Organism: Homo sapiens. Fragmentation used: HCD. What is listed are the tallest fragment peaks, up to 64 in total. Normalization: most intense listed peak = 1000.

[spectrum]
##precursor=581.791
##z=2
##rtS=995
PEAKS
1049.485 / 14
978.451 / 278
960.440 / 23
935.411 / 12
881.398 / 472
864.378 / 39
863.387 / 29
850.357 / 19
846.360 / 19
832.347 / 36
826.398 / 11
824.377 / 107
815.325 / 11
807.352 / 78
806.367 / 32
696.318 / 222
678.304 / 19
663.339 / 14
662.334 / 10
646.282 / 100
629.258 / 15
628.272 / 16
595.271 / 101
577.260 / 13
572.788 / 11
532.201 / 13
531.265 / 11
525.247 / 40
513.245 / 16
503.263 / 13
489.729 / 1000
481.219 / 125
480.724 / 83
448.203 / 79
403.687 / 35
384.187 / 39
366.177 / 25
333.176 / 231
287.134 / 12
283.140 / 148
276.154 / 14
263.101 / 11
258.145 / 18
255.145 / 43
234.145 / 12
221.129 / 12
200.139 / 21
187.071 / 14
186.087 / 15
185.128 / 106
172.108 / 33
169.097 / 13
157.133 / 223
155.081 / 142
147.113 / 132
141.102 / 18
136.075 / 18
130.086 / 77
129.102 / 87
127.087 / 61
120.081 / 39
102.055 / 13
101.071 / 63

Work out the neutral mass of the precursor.
Take the m/z, subtract 1.00728, multiply what remains by 2, and you get 1161.567 Da.

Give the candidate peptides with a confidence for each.
LAPGQTFDGEK [near certain]

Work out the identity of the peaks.
101.071 [Imm-Q], 102.055 [Imm-E], 120.081 [Imm-F], 127.087 [PG-CO internal], 129.102 [y1-H2O], 130.086 [y1-NH3], 141.102 [AP-CO internal], 147.113 [y1], 155.081 [PG internal], 157.133 [a2], 169.097 [AP internal], 185.128 [b2], 186.087 [GQ internal], 187.071 [GE internal], 258.145 [y2-H2O], 263.101 [FD internal], 276.154 [y2], 283.140 [PGQ internal], 287.134 [GQT internal], 333.176 [y3], 384.187 [PGQT internal], 403.687 [y7-H2O++], 448.203 [y4], 480.724 [y9-H2O++], 481.219 [y9-NH3++], 489.729 [y9++], 525.247 [y10++], 572.788 [p-H2O++], 577.260 [y5-H2O], 595.271 [y5], 646.282 [PGQTFD internal], 678.304 [y6-H2O], 696.318 [y6], 806.367 [y7-H2O], 807.352 [y7-NH3], 824.377 [y7], 863.387 [y8-H2O], 864.378 [y8-NH3], 881.398 [y8], 960.440 [y9-H2O], 978.451 [y9], 1049.485 [y10]

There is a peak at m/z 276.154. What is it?
Ion y2 is the peak at m/z 276.154: the last 2 residues (EK), charge 1+.